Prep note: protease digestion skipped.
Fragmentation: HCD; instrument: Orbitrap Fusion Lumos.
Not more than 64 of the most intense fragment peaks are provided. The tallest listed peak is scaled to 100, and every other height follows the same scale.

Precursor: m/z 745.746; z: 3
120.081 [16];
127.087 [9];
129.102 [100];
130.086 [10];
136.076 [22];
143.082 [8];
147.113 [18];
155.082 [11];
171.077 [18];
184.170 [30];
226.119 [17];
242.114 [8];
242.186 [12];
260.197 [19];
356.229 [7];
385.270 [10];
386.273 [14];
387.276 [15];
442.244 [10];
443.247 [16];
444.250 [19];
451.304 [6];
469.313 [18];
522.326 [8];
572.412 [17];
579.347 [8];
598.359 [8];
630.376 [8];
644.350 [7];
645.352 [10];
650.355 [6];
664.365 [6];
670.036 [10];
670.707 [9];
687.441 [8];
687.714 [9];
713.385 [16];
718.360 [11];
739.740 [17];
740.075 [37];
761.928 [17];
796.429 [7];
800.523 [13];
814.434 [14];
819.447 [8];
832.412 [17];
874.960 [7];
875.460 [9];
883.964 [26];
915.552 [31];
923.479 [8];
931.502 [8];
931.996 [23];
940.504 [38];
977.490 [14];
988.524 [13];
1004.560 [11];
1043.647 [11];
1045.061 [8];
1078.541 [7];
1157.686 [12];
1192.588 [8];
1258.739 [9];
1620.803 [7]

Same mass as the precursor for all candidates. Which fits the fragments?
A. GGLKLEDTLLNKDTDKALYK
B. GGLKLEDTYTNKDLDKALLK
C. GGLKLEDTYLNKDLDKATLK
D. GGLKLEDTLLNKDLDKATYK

B - GGLKLEDTYTNKDLDKALLK. Matched b and y ions: 12 for A, 28 for B, 16 for C and 12 for D.

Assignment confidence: firm
Assigned peaks: {"147.113": "y1", "260.197": "y2", "572.412": "y5", "687.441": "y6", "800.523": "y7", "915.552": "y8", "1043.647": "y9", "522.326": "y9++", "1157.686": "y10", "579.347": "y10++", "1258.739": "y11", "761.928": "y13++", "819.447": "y14++", "883.964": "y15++", "940.504": "y16++", "1004.560": "y17++", "670.036": "y17+++", "356.229": "b4", "469.313": "b5", "598.359": "b6", "713.385": "b7", "814.434": "b8", "977.490": "b9", "1078.541": "b10", "1192.588": "b11", "718.360": "b13++", "832.412": "b15++", "988.524": "b18++", "1045.061": "b19++", "129.102": "y1-H2O", "130.086": "y1-NH3", "242.186": "y2-H2O", "874.960": "y15-H2O++", "875.460": "y15-NH3++", "931.502": "y16-H2O++", "451.304": "b5-H2O", "796.429": "b8-H2O", "739.740": "prec-H2O+++", "740.075": "prec-NH3+++", "136.076": "imm. Y"}